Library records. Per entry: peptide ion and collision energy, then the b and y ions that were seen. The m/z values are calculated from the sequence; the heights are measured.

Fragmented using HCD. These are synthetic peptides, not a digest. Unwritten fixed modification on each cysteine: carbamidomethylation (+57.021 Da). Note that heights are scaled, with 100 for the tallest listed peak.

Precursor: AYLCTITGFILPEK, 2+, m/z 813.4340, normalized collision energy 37
* 147.113 -> 11 y1
* 235.108 -> 59 b2
* 276.155 -> 9 y2
* 348.192 -> 13 b3
* 373.208 -> 100 y3
* 486.292 -> 26 y4
* 599.376 -> 4 y5
* 746.445 -> 2 y6
* 803.466 -> 6 y7
* 904.514 -> 9 y8
* 1017.598 -> 4 y9
* 1118.646 -> 4 y10
* 1278.676 -> 3 y11

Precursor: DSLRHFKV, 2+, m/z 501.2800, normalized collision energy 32
* 118.086 -> 3 y1
* 203.066 -> 6 b2
* 246.181 -> 36 y2
* 305.159 -> 9 b5^2
* 378.693 -> 8 b6^2
* 393.250 -> 9 y3
* 400.250 -> 2 y6^2
* 442.741 -> 100 b7^2
* 443.767 -> 19 y7^2
* 472.251 -> 36 b4
* 530.309 -> 4 y4
* 609.310 -> 67 b5
* 686.410 -> 6 y5
* 756.379 -> 69 b6
* 799.494 -> 5 y6
* 884.474 -> 5 b7

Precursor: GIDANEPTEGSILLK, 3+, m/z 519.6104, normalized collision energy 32
* 147.113 -> 61 y1
* 171.113 -> 100 b2
* 260.197 -> 35 y2
* 286.140 -> 39 b3
* 357.177 -> 5 b4
* 373.281 -> 41 y3
* 430.758 -> 3 y8^2
* 471.220 -> 5 b5
* 479.284 -> 83 y9^2
* 486.365 -> 3 y4
* 573.397 -> 3 y5
* 600.262 -> 28 b6
* 630.419 -> 75 y6
* 697.315 -> 3 b7
* 759.461 -> 63 y7
* 860.509 -> 41 y8
* 957.562 -> 87 y9
* 1086.604 -> 4 y10

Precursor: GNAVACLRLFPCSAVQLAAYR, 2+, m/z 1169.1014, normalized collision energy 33
* 172.072 -> 13 b2
* 175.119 -> 51 y1
* 243.109 -> 42 b3
* 338.182 -> 8 y2
* 342.177 -> 11 b4
* 409.219 -> 9 y3
* 480.257 -> 14 y4
* 593.341 -> 12 y5
* 759.371 -> 13 b14^2
* 808.905 -> 9 b15^2
* 842.430 -> 18 b8
* 955.514 -> 7 b9
* 978.537 -> 11 y9
* 1048.051 -> 8 y18^2
* 1102.583 -> 50 b10
* 1235.620 -> 100 y11
* 1382.688 -> 26 y12
* 1495.773 -> 24 y13
* 1517.735 -> 15 b14
* 1744.862 -> 8 b16

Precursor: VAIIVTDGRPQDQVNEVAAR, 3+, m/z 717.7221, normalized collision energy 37
* 171.113 -> 39 b2
* 175.119 -> 19 y1
* 246.156 -> 3 y2
* 284.197 -> 43 b3
* 317.193 -> 5 y3
* 397.281 -> 8 b4
* 416.262 -> 12 y4
* 545.304 -> 2 y5
* 613.810 -> 9 y11^2
* 659.347 -> 8 y6
* 691.860 -> 3 y12^2
* 697.375 -> 1 b13^2
* 720.371 -> 100 y13^2
* 758.416 -> 4 y7
* 777.885 -> 16 y14^2
* 828.408 -> 54 y15^2
* 877.943 -> 83 y16^2
* 886.474 -> 27 y8
* 934.485 -> 53 y17^2
* 991.027 -> 12 y18^2
* 1001.501 -> 6 y9
* 1026.545 -> 6 y19^2
* 1129.560 -> 1 y10
* 1226.612 -> 23 y11

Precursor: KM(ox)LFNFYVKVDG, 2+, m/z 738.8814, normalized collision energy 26
* 191.066 -> 4 y2
* 276.138 -> 8 b2
* 290.135 -> 10 y3
* 389.222 -> 6 b3
* 418.230 -> 44 y4
* 480.736 -> 5 b7^2
* 517.298 -> 7 y5
* 536.290 -> 7 b4
* 594.318 -> 6 b9^2
* 643.852 -> 100 b10^2
* 650.333 -> 8 b5
* 680.361 -> 7 y6
* 701.365 -> 60 b11^2
* 797.401 -> 16 b6
* 827.430 -> 5 y7
* 941.473 -> 9 y8
* 960.465 -> 24 b7
* 1059.533 -> 88 b8
* 1088.541 -> 9 y9
* 1187.628 -> 15 b9
* 1201.625 -> 16 y10
* 1348.661 -> 11 y11